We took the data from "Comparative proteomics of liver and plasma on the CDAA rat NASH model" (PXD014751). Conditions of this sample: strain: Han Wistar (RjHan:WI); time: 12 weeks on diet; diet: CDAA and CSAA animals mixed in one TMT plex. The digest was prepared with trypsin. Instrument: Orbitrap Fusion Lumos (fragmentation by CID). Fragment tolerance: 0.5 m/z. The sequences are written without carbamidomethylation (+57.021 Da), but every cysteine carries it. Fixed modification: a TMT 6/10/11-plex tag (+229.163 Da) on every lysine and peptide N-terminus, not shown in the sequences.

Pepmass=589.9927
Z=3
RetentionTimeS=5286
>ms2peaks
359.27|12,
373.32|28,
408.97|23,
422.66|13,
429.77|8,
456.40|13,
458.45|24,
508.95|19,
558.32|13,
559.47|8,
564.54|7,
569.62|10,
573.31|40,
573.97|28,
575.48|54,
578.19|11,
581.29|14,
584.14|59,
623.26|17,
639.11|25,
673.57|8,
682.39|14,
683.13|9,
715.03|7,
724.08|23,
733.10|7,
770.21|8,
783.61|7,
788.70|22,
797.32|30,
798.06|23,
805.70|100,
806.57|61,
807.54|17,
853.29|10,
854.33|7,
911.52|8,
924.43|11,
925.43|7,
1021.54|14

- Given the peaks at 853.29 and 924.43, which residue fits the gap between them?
  gap=71.14; residue=alanine (A); residue mass=71.04

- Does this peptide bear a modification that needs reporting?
  The answer is no.

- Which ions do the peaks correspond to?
  623.26 (y5), 853.29 (y7 +TE), 924.43 (y8 +A), 373.32 (b3++ +KGT), 458.45 (b5++ +VA), 508.95 (b6++ +T), 573.31 (b7++ +E), 639.11 (b8++ +M), 682.39 (b9++ +S), 733.10 (b10++ +T), 797.32 (b11++ +E), 564.54 (b7-H2O++), 673.57 (b9-H2O++), 724.08 (b10-H2O++), 584.14 (precursor-H2O+++), 854.33 (y7 isotope), 925.43 (y8 isotope)

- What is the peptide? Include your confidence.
    KGTVATEMSTER [0.99]

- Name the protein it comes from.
  Apolipoprotein B-100 (Apob, Q7TMA5), residues 183 to 194.

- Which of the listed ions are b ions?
  b3, b5, b6, b7, b8, b9, b10 and b11.

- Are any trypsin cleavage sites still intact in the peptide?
  Total missed: 1 (after K1).

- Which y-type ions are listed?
  y5, y7 and y8.